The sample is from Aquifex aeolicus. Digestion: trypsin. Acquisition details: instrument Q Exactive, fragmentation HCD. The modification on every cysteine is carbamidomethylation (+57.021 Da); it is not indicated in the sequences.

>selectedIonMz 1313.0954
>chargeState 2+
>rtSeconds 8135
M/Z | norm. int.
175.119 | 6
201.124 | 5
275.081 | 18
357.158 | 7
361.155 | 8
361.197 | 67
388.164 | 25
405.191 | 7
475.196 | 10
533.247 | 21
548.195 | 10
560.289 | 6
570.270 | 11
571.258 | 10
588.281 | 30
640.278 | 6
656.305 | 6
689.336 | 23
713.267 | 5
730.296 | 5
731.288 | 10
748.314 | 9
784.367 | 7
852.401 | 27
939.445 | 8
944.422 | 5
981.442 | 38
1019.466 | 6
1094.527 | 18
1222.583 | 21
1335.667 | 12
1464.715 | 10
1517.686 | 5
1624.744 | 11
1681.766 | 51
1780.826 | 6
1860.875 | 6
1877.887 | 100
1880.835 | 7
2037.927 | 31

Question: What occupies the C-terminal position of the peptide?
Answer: Arginine, R.

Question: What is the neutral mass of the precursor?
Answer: 2624.176 Da, calculated as (m/z − 1.00728) × 2.

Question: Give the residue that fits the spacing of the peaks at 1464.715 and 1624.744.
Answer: The two peaks differ by 160.029; this matches cysteine (C) with carbamidomethylation, residue mass 160.031.

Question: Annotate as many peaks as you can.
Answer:
175.119	y1
201.124	b2
275.081	internal CN
357.158	internal CPV
361.155	b3
361.197	y2
388.164	internal CNL
475.196	b4
533.247	y4
548.195	internal CNLC
560.289	a5
570.270	b5-H2O
571.258	b5-NH3
588.281	b5
656.305	internal PVGCEI
689.336	y6
730.296	b6-H2O
731.288	b6-NH3
748.314	b6
852.401	y7
939.445	y16++
981.442	y8
1019.466	y17++
1094.527	y9
1222.583	y10
1335.667	y11
1464.715	y12
1624.744	y13
1681.766	y14
1780.826	y15
1860.875	y16-NH3
1877.887	y16
2037.927	y17

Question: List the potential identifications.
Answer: TVCNLCPVGCEIQIEYGVGDWR
Match confidence: secure, 99%
Other contenders: none close

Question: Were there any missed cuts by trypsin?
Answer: No, none.

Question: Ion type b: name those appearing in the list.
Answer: b2, b3, b4, b5 and b6.

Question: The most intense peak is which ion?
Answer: The ion y16 gives the peak at m/z 1877.887; it corresponds to the last 16 residues (PVGCEIQIEYGVGDWR), charge 1+.